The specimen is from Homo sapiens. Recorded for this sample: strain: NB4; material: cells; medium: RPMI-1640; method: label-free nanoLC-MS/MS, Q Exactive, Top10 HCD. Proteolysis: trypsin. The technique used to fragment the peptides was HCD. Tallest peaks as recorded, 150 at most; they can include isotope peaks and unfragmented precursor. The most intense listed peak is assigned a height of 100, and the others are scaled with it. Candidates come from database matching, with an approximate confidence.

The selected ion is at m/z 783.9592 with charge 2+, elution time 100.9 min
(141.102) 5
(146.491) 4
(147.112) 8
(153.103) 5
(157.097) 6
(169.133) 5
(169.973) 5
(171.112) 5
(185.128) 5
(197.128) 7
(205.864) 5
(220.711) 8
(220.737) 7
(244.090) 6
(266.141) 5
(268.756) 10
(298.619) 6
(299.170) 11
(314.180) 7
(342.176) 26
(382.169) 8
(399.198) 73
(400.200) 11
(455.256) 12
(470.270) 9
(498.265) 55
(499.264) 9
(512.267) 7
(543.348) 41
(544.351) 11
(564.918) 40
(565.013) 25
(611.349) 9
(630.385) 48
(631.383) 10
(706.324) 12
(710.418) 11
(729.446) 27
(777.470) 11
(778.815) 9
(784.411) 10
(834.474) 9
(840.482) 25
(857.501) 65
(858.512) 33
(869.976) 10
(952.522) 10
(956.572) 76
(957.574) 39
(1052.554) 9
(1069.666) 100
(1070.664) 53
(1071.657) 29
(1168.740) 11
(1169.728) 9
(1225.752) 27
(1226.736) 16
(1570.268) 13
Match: [Carbamyl]-LGQGVLVQVSPSLVK (0.90)
PTMs: carbamylation on the N-terminus; Calculated monoisotopic mass: 1565.9141 Da; Precursor error: -6.5 ppm; Protein match: Exosome complex component RRP4 (EXOSC2, Q13868); Protein's organism: Homo sapiens
Annotated peaks: 147.11 [y1] | 157.10 [b1] | 314.18 [a3] | 342.18 [b3] | 382.17 [b4-NH3] | 399.20 [b4] | 400.20 [b4 isotope] | 470.27 [a5] | 498.27 [b5] | 499.26 [b5 isotope] | 543.35 [y5] | 544.35 [y5 isotope] | 611.35 [b6] | 630.39 [y6] | 631.38 [y6 isotope] | 710.42 [b7] | 729.45 [y7] | 840.48 [y8-NH3] | 857.50 [y8] | 956.57 [y9] | 957.57 [y9 isotope] | 1069.67 [y10] | 1070.66 [y10 isotope] | 1168.74 [y11] | 1225.75 [y12]